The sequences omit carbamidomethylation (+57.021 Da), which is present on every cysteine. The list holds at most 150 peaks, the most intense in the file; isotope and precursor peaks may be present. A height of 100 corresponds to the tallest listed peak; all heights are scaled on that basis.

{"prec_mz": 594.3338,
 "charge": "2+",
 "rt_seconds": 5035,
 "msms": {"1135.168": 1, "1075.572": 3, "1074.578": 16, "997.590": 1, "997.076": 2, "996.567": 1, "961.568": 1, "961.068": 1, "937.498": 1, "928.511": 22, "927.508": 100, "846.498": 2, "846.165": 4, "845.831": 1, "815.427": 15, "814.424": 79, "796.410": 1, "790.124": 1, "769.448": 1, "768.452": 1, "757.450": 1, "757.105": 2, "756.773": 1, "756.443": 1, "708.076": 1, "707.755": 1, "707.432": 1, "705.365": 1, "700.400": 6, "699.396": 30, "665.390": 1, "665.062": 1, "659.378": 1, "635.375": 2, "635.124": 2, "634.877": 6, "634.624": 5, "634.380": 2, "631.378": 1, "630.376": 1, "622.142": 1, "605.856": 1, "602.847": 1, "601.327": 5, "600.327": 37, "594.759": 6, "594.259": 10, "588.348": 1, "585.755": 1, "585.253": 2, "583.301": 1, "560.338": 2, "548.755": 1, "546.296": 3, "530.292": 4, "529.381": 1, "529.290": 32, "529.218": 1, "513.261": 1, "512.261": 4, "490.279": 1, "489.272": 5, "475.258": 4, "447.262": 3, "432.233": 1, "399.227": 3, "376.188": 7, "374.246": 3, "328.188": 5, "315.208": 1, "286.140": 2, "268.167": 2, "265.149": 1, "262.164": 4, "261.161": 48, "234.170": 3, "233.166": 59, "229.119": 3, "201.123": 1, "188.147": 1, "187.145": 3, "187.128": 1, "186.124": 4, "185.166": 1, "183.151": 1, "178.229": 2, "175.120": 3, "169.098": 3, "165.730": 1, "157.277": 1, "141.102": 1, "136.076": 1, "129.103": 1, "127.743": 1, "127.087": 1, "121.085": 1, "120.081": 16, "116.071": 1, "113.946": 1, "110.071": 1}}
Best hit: IFIDVAPWAR
Est. probability: 99%
Monoisotopic mass: 1186.6499 Da
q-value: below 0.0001
Measured neutral mass: 1186.653 Da
Residues whose order the peaks leave open: W8-A9
Fragment assignments:
immonium F	120.081
immonium F M+1	121.085
internal AP-28	141.102
internal AP	169.098
y1	175.120
internal ID-28	201.123
internal ID	229.119
a2	233.166
a2 M+1	234.170
b2	261.161
b2 M+1	262.164
internal VAP	268.167
internal DVA	286.140
internal IDV	328.188
b3	374.246
internal FID	376.188
internal IDVA	399.227
y3	432.233
internal FIDV	475.258
b4	489.272
b4 M+1	490.279
y4-17	512.261
y4-17 M+1	513.261
y4	529.290
y4 M+1	530.292
y5-17	583.301
y5	600.327
y5 M+1	601.327
b6	659.378
y6	699.396
y6 M+1	700.400
y7-18	796.410
y7	814.424
y7 M+1	815.427
y8	927.508
y8 M+1	928.511
y9	1074.578
y9 M+1	1075.572

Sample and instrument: The protease used was trypsin. The spectra come from Orbitrap Fusion Lumos, and fragmentation was by HCD.